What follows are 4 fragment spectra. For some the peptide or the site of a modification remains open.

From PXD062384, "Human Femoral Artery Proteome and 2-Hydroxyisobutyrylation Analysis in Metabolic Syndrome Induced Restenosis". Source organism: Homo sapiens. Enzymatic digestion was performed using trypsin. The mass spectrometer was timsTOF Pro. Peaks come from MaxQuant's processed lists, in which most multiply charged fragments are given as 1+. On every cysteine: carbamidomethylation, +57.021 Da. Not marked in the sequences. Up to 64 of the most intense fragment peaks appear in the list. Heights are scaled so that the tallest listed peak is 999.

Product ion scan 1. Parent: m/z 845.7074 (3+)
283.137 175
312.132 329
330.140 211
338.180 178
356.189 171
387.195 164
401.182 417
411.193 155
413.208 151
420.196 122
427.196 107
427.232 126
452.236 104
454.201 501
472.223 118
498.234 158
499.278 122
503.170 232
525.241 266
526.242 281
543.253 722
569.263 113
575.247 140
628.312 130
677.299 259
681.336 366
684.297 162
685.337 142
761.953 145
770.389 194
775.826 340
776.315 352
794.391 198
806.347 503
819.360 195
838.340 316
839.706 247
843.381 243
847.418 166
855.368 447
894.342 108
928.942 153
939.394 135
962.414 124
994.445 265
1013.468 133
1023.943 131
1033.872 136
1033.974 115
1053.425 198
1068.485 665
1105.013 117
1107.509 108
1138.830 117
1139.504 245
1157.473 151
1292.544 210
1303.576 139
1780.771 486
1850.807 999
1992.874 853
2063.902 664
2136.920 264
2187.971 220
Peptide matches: {"GGGSAAAAAAAAASGGAGSDNSVEHSDYR": 0.90}
Backbone bonds with an ion: 9 of 28
Measured neutral mass: 2534.100 Da
Stretches of unproven order: G1-A5, A11-S14, G15-V23, H25-D27, Y28-R29
Fragment matches: 312.132: b5-H2O, 330.140: b5, 338.180: y2, 401.182: b6, 454.201: b7-H2O, 472.223: b7, 525.241: b8-H2O, 543.253: b8, 677.299: y5, 685.337: b10, 775.826: y15++, 806.347: y6, 839.706: parent-H2O+++, 1023.943: y22-NH3++, 1850.807: y19, 1992.874: y21, 2063.902: y22, 2187.971: y24-H2O

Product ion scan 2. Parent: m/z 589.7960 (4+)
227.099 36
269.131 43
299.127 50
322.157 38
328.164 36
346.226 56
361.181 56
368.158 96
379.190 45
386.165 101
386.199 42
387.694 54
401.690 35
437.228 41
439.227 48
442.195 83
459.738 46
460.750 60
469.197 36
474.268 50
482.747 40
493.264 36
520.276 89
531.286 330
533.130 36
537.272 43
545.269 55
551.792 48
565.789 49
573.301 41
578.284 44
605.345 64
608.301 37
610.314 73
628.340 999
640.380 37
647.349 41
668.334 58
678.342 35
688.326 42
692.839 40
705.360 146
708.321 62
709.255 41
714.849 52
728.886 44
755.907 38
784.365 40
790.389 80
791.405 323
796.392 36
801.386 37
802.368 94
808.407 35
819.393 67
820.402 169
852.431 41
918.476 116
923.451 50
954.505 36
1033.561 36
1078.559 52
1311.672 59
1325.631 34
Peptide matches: {"KDLYANNVLSGGTTMYPGIADR": 0.90}
Backbone bonds with an ion: 10 of 21
Measured neutral mass: 2355.155 Da
Stretches of unproven order: K1-Y4, A5-N6, S10-M15, A20-R22
Fragment matches: 227.099: b2-NH3, 328.164: NNV internal, 361.181: y3, 387.694: y7-NH3++, 401.690: b7-NH3++, 459.738: b8++, 474.268: y4, 520.276: b4, 531.286: y5, 573.301: b5-H2O, 608.301: b12-NH3++, 628.340: y6, 688.326: b6-NH3, 705.360: b6, 791.405: y7, 801.386: b7-H2O, 802.368: b7-NH3, 819.393: b7, 918.476: b8, 1325.631: y13

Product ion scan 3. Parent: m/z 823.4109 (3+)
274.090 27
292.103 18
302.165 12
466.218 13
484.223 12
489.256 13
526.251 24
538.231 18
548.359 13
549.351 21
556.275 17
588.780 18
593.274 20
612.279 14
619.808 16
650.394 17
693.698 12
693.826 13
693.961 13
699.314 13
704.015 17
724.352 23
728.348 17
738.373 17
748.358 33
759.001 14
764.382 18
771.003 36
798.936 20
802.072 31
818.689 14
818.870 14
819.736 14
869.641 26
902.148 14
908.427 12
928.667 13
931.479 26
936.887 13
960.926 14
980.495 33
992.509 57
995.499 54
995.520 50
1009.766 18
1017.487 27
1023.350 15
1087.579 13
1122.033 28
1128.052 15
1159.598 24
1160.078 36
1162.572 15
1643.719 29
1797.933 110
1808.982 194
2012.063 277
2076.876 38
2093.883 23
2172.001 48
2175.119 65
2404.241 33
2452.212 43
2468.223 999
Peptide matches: {"ILAHLTGTEFM[Oxidation]QDPDEEHLKK": 0.60, "something unlisted": 0.40}
Measured neutral mass: 2467.211 Da
Fragment matches: 489.256: y8-H2O++, 548.359: b5, 619.808: y10++, 728.348: b13-H2O++, 995.520: y8, 1017.487: y17++, 2468.223: parent

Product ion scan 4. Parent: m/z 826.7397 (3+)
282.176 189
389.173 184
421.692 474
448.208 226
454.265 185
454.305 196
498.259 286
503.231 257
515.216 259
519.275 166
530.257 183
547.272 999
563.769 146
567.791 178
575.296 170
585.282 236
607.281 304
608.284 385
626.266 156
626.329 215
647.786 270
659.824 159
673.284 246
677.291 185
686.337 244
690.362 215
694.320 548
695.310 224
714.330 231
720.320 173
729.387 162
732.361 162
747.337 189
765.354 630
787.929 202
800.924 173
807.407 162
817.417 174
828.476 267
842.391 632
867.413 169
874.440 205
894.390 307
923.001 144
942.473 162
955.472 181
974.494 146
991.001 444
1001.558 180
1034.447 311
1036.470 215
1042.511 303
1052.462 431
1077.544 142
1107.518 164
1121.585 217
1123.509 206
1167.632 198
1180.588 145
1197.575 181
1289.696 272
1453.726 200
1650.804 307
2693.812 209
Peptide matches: {"VIPATDLSEQISTAGTEASGTGNMK": 0.90}
Backbone bonds with an ion: 7 of 24
Measured neutral mass: 2477.197 Da
Stretches of unproven order: V1-I11, S12-T13, G15-T16, G20-K25
Fragment matches: 585.282: PATDLS internal, 607.281: y6, 647.786: y14-NH3++, 677.291: y7-NH3, 694.320: y7, 747.337: y8-H2O, 765.354: y8, 894.390: y9, 1034.447: y11-H2O, 1052.462: y11, 1123.509: y12, 1167.632: b11